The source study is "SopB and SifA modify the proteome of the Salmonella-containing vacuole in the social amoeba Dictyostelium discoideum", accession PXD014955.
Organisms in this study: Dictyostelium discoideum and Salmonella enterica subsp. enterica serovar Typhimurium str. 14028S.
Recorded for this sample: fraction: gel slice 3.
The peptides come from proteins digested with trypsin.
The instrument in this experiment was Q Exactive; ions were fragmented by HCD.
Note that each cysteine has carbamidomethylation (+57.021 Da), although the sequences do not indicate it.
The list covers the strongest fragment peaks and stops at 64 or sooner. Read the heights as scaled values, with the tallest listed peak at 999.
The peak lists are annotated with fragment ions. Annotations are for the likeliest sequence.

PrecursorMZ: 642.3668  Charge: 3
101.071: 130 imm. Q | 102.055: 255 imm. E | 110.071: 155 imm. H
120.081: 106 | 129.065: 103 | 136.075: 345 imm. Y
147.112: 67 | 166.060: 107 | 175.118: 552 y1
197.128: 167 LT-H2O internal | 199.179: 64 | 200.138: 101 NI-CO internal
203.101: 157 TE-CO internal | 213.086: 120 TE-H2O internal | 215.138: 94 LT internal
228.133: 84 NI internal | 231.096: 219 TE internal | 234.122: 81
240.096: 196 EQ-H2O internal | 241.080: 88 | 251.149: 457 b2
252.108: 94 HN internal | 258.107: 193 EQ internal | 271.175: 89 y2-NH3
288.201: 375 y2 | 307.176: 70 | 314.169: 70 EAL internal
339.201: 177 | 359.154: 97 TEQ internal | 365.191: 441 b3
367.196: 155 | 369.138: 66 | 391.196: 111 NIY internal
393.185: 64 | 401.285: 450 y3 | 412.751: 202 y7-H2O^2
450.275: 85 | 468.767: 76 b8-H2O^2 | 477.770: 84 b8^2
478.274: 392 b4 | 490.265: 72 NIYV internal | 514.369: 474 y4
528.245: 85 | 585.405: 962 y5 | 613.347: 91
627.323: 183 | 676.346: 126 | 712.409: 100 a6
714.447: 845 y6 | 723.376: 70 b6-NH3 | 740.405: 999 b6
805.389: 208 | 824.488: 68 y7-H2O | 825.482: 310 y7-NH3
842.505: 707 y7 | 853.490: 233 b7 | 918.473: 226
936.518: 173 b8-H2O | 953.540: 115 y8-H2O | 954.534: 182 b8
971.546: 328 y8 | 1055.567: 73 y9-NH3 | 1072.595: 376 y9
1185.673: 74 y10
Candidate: IHNIYVLTEQEALLLR (prob. 0.99)
PTMs: none; Molecular formula: C88H145N23O25; Monoisotopic mass: 1924.0782 Da; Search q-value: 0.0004; Source protein: Major vault protein alpha (mvpA, P34118); Protein positions: 321-336; Residues the ladder does not order: I1-H2, Y5-V6